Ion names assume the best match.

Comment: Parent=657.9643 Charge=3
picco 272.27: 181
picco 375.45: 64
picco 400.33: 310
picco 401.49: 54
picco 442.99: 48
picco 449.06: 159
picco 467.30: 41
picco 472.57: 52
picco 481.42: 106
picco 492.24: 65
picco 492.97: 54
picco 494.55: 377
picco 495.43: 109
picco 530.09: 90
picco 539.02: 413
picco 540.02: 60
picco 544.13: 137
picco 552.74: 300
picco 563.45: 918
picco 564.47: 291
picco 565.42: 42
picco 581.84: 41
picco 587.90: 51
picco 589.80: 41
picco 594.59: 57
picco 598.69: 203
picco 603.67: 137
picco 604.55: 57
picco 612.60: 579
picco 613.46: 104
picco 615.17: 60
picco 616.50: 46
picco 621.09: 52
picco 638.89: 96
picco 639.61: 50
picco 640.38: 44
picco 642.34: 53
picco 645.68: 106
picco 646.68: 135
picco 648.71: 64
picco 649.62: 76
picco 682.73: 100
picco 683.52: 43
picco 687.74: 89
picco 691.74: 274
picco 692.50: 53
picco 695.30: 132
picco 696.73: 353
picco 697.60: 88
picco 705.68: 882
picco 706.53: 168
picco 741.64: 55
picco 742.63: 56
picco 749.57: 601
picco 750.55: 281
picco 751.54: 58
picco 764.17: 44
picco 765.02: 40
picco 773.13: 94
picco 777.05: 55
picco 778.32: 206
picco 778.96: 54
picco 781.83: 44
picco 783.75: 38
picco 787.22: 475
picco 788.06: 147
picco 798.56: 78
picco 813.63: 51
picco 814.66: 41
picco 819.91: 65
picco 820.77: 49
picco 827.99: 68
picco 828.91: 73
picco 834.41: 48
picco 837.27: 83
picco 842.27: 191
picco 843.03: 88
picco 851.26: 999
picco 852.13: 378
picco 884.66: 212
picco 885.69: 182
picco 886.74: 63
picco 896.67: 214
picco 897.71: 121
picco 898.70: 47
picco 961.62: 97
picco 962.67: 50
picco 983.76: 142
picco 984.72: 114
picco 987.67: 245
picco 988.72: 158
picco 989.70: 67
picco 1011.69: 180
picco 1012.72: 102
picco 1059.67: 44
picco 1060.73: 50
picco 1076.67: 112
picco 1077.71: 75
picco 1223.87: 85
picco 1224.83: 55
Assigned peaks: 272.27 y2 +PR | 400.33 y3 +Q | 563.45 y4 +Y | 749.57 y5 +W | 896.67 y6 +F | 449.06 y6^2 | 1011.69 y7 +D | 587.90 y8^2 +Y | 616.50 y9^2 +G | 594.59 b6 | 741.64 b7 +F | 798.56 b8 +G | 961.62 b9 +Y | 481.42 b9^2 | 1076.67 b10 +D | 539.02 b10^2 | 612.60 b11^2 +F | 705.68 b12^2 +W | 787.22 b13^2 +Y | 851.26 b14^2 +Q | 773.13 y12-H2O^2 | 530.09 b10-H2O^2 | 696.73 b12-H2O^2 | 401.49 y3+i | 564.47 y4+i | 750.55 y5+i | 897.71 y6+i | 962.67 b9+i | 1012.72 y7+i | 1077.71 b10+i
Peptide: QGHSPSFGYDFWYQPR (very strong, 99%)
Chemical formula: C93H118N24O25; Theoretical neutral mass: 1970.8700 Da; Explained intensity: 54%; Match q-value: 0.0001; Measured neutral mass: 1970.871 Da

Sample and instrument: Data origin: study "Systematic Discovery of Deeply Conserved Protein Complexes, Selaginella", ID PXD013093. The sample was taken from Selaginella moellendorffii. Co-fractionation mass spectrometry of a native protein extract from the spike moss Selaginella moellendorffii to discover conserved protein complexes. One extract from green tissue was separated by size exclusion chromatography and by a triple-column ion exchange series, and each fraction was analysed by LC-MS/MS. Sample details: run type: fraction series; material: green tissue; extract: native protein extract, size exclusion chromatography; fraction: SEC fraction 26. Enzyme used for proteolysis: trypsin. What were the spectra measured on? Orbitrap Fusion Lumos. The fragment scans are low resolution (about ±0.5 m/z).